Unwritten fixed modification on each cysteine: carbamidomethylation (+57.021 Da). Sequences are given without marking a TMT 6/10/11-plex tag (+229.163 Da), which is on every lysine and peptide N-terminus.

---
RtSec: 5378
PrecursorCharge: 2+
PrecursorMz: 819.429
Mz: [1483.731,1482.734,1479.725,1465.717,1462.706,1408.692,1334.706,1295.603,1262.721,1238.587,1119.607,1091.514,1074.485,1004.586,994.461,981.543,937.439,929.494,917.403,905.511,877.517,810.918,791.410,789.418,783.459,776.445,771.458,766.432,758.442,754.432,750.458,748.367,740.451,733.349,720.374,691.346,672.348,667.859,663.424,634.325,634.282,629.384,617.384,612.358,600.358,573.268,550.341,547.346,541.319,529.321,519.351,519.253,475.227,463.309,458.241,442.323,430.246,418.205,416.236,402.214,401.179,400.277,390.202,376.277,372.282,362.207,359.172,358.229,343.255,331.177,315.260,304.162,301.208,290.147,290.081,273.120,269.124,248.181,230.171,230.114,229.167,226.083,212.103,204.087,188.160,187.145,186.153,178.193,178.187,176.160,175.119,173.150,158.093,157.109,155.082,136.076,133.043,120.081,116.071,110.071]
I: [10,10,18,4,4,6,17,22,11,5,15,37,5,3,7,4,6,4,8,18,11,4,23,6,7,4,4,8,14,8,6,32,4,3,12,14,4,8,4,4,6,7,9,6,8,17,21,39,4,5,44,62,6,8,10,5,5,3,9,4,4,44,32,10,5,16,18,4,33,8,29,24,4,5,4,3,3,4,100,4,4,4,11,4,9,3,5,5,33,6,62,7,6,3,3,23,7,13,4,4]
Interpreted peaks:
175.119  y1 +R
290.147  y2 +D
418.205  y3 +Q
519.253  y4 +T
634.282  y5 +D
733.349  y6 +V
937.439  y8 +GF
994.461  y9 +G
1091.514  y10 +P
1238.587  y11 +F
1295.603  y12 +G
343.255  b1 +L
400.277  b2 +G
547.346  b3 +F
758.442  b6 +PGG
905.511  b7 +F
1004.586  b8 +V
1119.607  b9 +D
157.109  y1-H2O
158.093  y1-NH3
273.120  y2-NH3
401.179  y3-NH3
1074.485  y10-NH3
315.260  a1
372.282  a2
519.351  a3
877.517  a7
810.918  precursor-NH3^2+
155.082  internal PG
212.103  internal PGG
230.114  internal TQ
359.172  internal GFPG
458.241  internal PGGFV
573.268  internal PGGFVD
120.081  immonium F
230.171  whole tag
Call: LGFPGGFVDTQDR
Certainty: 0.99
Modified residues: only the fixed ones; Calculated mass: 1636.8412 Da; Intensity explained: 54%; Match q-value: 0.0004; From protein: U8 snoRNA-decapping enzyme (NUDT16, Q96DE0); Species: Homo sapiens; Order taken from the database: none

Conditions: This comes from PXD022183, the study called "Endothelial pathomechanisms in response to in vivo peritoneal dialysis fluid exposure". Source organism: Homo sapiens. Digestion enzyme: trypsin. MS2 spectra: HCD, acquired on Q Exactive.